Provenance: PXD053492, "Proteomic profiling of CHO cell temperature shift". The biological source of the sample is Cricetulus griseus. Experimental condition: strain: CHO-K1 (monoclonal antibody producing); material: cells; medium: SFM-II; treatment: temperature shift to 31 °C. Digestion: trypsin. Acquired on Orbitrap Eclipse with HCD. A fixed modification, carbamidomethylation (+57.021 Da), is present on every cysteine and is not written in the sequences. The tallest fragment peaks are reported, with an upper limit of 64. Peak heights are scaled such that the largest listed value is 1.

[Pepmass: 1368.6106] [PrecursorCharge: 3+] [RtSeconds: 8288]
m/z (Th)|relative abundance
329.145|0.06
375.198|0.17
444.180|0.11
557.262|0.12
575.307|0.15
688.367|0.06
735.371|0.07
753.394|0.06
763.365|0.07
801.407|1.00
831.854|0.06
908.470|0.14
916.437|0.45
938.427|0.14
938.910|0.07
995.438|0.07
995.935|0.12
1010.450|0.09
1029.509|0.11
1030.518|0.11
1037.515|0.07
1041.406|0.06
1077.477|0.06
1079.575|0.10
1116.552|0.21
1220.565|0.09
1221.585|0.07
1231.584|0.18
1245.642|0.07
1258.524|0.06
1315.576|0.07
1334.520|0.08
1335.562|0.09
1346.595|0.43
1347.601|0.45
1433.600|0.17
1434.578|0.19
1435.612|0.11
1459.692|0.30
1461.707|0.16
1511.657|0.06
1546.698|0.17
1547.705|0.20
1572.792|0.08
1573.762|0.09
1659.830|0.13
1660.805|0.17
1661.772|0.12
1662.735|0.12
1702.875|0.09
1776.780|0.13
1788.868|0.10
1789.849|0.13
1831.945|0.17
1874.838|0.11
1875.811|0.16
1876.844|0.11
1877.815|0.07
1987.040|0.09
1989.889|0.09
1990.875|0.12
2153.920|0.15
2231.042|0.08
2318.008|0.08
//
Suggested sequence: AYLMFHPDDEDVLDNVDYYESLLDDSIDPESIEAR, probability 0.99
PTMs: none | Precursor error: -1.3 ppm | Backbone bonds with an ion: 18 of 34 | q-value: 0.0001 | Measured neutral mass: 4102.810 Da | Residues whose order the peaks leave open: A1-H6, P7-D11, D14-V16, P29-E30, S31-I32, E33-R35
Explained peaks: 329.145 is int DNV; 375.198 is y3; 575.307 is y5; 763.365 is b6; 801.407 is y7; 916.437 is y8; 995.438 is b17²⁺; 995.935 is b17²⁺ isotope; 1029.509 is y9; 1030.518 is y9 isotope; 1116.552 is y10; 1231.584 is y11; 1334.520 is b11; 1346.595 is y12; 1347.601 is y12 isotope; 1433.600 is b12; 1459.692 is y13; 1546.698 is b13; 1547.705 is b13 isotope; 1572.792 is y14; 1659.830 is y15; 1662.735 is y29-NH3²⁺; 1788.868 is y16; 1874.838 is b16; 1989.889 is b17